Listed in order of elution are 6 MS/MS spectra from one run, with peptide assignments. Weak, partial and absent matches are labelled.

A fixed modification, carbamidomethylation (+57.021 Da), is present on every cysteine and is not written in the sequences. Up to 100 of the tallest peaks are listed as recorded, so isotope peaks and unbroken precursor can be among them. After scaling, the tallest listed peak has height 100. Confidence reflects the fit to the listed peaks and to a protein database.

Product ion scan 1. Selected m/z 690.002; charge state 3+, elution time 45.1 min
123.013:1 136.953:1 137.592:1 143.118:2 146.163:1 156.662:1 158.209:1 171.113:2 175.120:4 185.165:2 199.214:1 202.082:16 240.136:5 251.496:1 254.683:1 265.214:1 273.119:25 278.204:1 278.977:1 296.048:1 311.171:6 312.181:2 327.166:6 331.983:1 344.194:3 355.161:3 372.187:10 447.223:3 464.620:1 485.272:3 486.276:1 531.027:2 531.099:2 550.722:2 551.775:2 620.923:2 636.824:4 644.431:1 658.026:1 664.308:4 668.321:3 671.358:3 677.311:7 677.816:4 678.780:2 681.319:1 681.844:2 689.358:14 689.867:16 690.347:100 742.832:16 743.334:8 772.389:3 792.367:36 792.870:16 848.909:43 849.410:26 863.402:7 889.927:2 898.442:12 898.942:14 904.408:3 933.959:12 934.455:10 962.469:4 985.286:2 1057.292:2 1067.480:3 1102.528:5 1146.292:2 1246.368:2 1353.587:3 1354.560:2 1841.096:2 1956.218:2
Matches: {"SNAVIVMGTQYYDGKEHR": 0.99}
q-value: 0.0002; Taxon: Schizosaccharomyces pombe; Observed mass: 2066.984 Da
Fragment annotation:
- 175.120: y1
- 312.181: y2
- 1067.480: y8
- 677.311: y11 2+
- 742.832: y12 2+
- 792.367: y13 2+
- 848.909: y14 2+
- 898.442: y15 2+
- 933.959: y16 2+
- 202.082: b2
- 273.119: b3
- 372.187: b4
- 485.272: b5
- 889.927: y15-NH3 2+
- 355.161: b4-NH3
- 344.194: a4
- 143.118: int AV-CO
- 171.113: int AV
- 486.276: b5 iso1
- 677.816: y11 2+ iso1
- 743.334: y12 2+ iso1
- 792.870: y13 2+ iso1
- 849.410: y14 2+ iso1
- 898.942: y15 2+ iso1
- 934.455: y16 2+ iso1

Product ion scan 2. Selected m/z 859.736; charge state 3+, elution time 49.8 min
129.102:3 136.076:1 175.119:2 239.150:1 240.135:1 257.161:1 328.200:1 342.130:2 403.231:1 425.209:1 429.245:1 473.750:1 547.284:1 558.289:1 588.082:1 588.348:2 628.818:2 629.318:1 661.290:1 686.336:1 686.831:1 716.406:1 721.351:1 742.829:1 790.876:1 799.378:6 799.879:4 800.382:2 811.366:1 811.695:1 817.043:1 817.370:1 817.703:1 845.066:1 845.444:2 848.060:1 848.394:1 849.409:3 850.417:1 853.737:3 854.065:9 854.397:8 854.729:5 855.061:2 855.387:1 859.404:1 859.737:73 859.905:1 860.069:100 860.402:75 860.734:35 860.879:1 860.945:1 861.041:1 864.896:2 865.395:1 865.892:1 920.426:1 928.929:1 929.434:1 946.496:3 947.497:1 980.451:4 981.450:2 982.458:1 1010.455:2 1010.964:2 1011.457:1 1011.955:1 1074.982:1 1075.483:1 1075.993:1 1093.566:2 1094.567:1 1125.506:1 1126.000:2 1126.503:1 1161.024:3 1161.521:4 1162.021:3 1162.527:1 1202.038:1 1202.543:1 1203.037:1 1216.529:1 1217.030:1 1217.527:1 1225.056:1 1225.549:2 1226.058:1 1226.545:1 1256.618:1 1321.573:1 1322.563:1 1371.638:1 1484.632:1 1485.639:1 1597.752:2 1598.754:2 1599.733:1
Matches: {"QATEYQMPEDYFTEQGKLDRK": 0.90}
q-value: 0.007; Taxon: Schizosaccharomyces pombe; Observed mass: 2576.186 Da
Fragment annotation:
- 928.929: y15 2+
- 1225.056: y20 2+
- 817.043: y20 3+
- 129.102: y1-H2O
- 257.161: y4-H2O 2+
- 920.426: y15-NH3 2+
- 853.737: prec-H2O 3+
- 854.065: prec-NH3 3+
- 859.737: prec 3+
- 136.076: imm Y
- 854.397: prec-NH3 3+ iso1
- 854.729: prec-NH3 3+ iso2
- 855.061: prec-NH3 3+ iso3
- 860.069: prec 3+ iso1
- 860.402: prec 3+ iso2
- 860.734: prec 3+ iso3
- 929.434: y15 2+ iso1
- 1225.549: y20 2+ iso1
- 1226.058: y20 2+ iso2

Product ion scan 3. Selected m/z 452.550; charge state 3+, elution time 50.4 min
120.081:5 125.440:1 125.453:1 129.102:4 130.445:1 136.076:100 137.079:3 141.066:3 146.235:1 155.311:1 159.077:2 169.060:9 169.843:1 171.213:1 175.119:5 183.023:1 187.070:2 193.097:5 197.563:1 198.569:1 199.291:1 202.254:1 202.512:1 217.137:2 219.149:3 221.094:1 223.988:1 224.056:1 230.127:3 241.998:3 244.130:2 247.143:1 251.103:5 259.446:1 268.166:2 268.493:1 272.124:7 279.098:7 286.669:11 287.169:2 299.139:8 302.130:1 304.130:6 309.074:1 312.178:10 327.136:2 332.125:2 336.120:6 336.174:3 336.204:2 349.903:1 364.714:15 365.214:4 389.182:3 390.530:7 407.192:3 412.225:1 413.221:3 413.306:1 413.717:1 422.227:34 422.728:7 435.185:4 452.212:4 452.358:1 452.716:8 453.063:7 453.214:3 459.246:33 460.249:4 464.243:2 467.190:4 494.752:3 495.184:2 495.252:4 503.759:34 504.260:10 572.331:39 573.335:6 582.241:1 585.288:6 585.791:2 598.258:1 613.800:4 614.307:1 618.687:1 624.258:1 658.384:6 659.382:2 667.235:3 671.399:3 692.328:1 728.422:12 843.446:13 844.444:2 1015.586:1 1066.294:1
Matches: {"EGYYDGVIFHR": 0.99}
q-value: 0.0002; Taxon: Schizosaccharomyces pombe; Observed mass: 1354.628 Da
Fragment annotation:
- 175.119: y1
- 312.178: y2
- 459.246: y3
- 230.127: y3 2+
- 572.331: y4
- 286.669: y4 2+
- 671.399: y5
- 336.204: y5 2+
- 728.422: y6
- 364.714: y6 2+
- 843.446: y7
- 422.227: y7 2+
- 503.759: y8 2+
- 336.174: y8 3+
- 585.288: y9 2+
- 390.530: y9 3+
- 613.800: y10 2+
- 187.070: b2
- 413.221: y7-H2O 2+
- 413.717: y7-NH3 2+
- 494.752: y8-H2O 2+
- 169.060: b2-H2O
- 332.125: b3-H2O
- 495.184: b4-H2O
- 667.235: b6-H2O
- 159.077: a2
- 193.097: int GY-CO
- 221.094: int GY
- 251.103: int YD-CO
- 272.124: int DGV
- 279.098: int YD
- 299.139: int YY-CO
- 327.136: int YY
- 336.120: int YDG
- 435.185: int YDGV
- 120.081: imm F
- 136.076: imm Y
- 137.079: imm Y iso1
- 287.169: y4 2+ iso1
- 365.214: y6 2+ iso1
- 422.728: y7 2+ iso1
- 460.249: y3 iso1
- 495.252: y8-H2O 2+ iso1
- 504.260: y8 2+ iso1
- 573.335: y4 iso1
- 585.791: y9 2+ iso1
- 614.307: y10 2+ iso1
- 844.444: y7 iso1

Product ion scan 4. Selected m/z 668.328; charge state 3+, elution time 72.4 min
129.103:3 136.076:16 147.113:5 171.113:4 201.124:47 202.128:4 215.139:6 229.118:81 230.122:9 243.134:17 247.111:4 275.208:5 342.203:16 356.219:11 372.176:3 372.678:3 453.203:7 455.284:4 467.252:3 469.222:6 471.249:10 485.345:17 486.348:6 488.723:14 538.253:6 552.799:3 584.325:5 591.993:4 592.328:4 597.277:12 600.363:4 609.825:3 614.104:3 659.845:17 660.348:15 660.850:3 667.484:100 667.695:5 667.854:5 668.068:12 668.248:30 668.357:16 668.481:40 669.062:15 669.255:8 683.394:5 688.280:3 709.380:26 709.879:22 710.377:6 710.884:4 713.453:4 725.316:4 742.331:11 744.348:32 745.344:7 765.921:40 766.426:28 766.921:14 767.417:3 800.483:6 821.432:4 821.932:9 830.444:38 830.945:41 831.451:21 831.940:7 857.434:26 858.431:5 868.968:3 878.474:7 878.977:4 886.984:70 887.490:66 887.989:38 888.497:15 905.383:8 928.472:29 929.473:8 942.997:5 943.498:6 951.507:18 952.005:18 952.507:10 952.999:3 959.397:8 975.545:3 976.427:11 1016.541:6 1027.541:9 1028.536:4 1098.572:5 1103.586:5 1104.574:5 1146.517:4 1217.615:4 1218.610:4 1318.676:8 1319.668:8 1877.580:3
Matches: {"QNLGEAEYAVALFQYMR": 0.99}
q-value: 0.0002; Taxon: Schizosaccharomyces pombe; Observed mass: 2001.962 Da
Fragment annotation:
- 469.222: y3
- 597.277: y4
- 744.348: y5
- 857.434: y6
- 928.472: y7
- 1027.541: y8
- 1098.572: y9
- 742.331: b7
- 905.383: b8
- 976.427: b9
- 725.316: b7-NH3
- 959.397: b9-NH3
- 136.076: imm Y
- 858.431: y6 iso1
- 929.473: y7 iso1
- 1028.536: y8 iso1

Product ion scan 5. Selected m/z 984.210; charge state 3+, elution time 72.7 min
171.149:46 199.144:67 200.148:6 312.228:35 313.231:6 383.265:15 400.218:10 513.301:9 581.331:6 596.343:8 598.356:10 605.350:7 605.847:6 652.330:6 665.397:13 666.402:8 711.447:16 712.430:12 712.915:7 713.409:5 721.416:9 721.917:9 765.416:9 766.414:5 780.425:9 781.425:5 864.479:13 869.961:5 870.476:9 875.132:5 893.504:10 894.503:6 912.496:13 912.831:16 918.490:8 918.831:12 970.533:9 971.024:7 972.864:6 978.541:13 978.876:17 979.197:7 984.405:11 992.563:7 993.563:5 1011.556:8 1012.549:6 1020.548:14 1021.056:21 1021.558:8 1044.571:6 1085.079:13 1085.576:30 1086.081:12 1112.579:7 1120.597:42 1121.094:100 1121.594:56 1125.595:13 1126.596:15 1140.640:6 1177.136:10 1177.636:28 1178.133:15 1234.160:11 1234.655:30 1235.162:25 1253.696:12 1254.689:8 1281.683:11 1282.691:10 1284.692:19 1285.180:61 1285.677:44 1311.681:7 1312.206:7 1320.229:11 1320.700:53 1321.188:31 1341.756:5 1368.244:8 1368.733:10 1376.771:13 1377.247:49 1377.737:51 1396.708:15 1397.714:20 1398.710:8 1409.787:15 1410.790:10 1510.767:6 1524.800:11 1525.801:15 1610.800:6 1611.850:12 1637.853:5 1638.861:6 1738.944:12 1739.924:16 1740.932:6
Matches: unidentified
Observed mass: 2949.608 Da

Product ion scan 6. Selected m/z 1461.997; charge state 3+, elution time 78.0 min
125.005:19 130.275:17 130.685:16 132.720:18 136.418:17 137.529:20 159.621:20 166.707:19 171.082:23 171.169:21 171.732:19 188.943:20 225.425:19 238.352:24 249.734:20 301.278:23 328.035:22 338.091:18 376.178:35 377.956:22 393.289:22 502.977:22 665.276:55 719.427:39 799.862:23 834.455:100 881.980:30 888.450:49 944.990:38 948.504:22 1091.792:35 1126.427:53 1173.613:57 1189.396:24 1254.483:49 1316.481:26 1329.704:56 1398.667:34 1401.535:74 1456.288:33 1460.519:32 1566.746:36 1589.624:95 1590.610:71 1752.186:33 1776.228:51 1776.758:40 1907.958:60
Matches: {"LLHGNALDPLEGVTDFTIATICNDDVGMFQSDMQSDSDNK": 0.90}
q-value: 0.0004; Taxon: Schizosaccharomyces pombe; Observed mass: 4382.969 Da
Fragment annotation:
- 376.178: y3
- 665.276: y6
- 1126.427: y10
- 1254.483: y11
- 1401.535: y12
- 1589.624: y14
- 719.427: b7
- 834.455: b8
- 1173.613: b11
- 1329.704: b13
- 888.450: b17-H2O 2+
- 944.990: b18-H2O 2+
- 1456.288: prec-NH3 3+

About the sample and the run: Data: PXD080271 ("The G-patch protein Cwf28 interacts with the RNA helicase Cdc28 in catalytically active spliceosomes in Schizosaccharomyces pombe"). The material is from Schizosaccharomyces pombe. The study asks which proteins associate with the essential fission yeast G-patch protein Cwf28, to place it within the spliceosome. Native Cwf28-containing complexes were isolated by tandem affinity purification from a TAP-tagged strain and identified by LC-MS/MS. Two biological replicates were each measured in technical duplicate, with no control pulldown. Experimental condition: strain: h- cwf28-TAP::KanMX4; genotype: Cwf28 C-terminally TAP-tagged; material: tandem affinity purification eluate from cells; treatment: bait: Cwf28-TAP; medium: YE + 5S, 32 °C; extract: tandem affinity purification, tryptic digest. Protease: trypsin. Tandem mass spectra were obtained on LTQ Orbitrap Elite by means of HCD fragmentation.